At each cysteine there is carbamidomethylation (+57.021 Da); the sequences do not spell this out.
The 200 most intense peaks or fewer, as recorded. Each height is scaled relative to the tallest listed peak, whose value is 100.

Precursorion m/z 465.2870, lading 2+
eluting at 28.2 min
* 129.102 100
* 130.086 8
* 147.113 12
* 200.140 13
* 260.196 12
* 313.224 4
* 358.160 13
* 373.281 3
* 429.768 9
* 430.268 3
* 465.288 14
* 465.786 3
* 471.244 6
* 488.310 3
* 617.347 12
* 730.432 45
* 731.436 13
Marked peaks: 129.102: y1-H2O | 130.086: y1-NH3 | 147.113: y1 | 200.140: b2 | 260.196: y2 | 313.224: b3 | 358.160: IED internal | 373.281: y3 | 429.768: y7++ | 430.268: y7++ iso1 | 465.288: prec++ | 465.786: prec++ iso1 | 471.244: IEDL internal | 488.310: y4 | 617.347: y5 | 730.432: y6 | 731.436: y6 iso1
Peptide call: AKIEDLLK, very high
PTMs: none | Calculated mass: 928.5593 Da | Mass error: +0.1 ppm | Cleavages seen: 7 of 7 | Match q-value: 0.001 | Order not fixed by the main ion series: none

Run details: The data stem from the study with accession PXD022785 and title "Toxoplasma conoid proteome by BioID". In terms of species, the sample is from Toxoplasma gondii RH. Conditions of this sample: strain: RH Δku80 TATi; material: tachyzoites; treatment: biotin; dose: 150 µM; time: 24 h; medium: ED1 medium in human foreskin fibroblasts; extract: streptavidin pulldown. Cleaved with trypsin. The measurements were made on Q Exactive.